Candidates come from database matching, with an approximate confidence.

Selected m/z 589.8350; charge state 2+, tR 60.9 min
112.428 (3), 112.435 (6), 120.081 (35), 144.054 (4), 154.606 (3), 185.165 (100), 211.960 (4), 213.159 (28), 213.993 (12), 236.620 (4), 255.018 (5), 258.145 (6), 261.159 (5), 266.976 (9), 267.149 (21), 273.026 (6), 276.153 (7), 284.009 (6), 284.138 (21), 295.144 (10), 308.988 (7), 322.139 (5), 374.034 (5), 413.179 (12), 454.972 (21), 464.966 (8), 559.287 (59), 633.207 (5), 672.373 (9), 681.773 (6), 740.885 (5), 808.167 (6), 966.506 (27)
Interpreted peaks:
* 276.153 = y2 +Q[+0.9840]K
* 559.287 = y4 +PW
* 672.373 = y5 +L
* 966.506 = y7 +FF
* 213.159 = b2 +VI
* 258.145 = y2-H2O
* 185.165 = a2
* 261.159 = internal IF
* 267.149 = internal FF-CO
* 284.138 = internal PW
* 295.144 = internal FF
* 413.179 = internal PWQ[+0.9840]
* 120.081 = imm. F
Match: VIFFLPWQ[+0.9840]K
Conf.: 95%
Elemental formula: C62H87N11O12
Precursor error: +1.6 ppm
Explained intensity: 72%
Bonds covered: 4 of 8
Protein match: Glycerol-3-phosphate dehydrogenase, mitochondrial (GPD2, P43304)
Residues: 340-348
Species: Homo sapiens

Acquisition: Biological source: Homo sapiens. Cleavage enzyme: trypsin. Spectra were acquired by HCD fragmentation.